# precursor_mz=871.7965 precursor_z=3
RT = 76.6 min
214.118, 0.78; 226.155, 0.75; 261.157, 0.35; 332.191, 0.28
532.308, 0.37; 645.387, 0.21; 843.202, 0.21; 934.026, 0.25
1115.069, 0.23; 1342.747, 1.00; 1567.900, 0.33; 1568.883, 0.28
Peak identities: 261.157 y(2) +NK, 332.191 y(3) +A, 532.308 y(5) +SI, 645.387 y(6) +I, 1342.747 y(13), 1567.900 y(15) +PK, 934.026 y(18)++ +VEA, 214.118 b(3) +GVG, 226.155 int(PK)
Best candidate: GVGATMTEVEAPKPVETTGIISIANK, high
Modifications: none
Calculated mass: 2612.3731 Da
Matched intensity: 86%
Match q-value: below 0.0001
Observed mass: 2612.368 Da
Order not fixed by the main ion series: G1-G3, A4-E8, V9-A11, P12-K13, P14-I20, S22-I23, N25-K26

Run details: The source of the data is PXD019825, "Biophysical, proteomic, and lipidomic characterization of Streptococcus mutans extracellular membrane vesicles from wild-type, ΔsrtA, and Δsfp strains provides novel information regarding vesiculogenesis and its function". Species: Streptococcus mutans serotype C. Protein cleavage by trypsin. Which instrument? Q Exactive HF.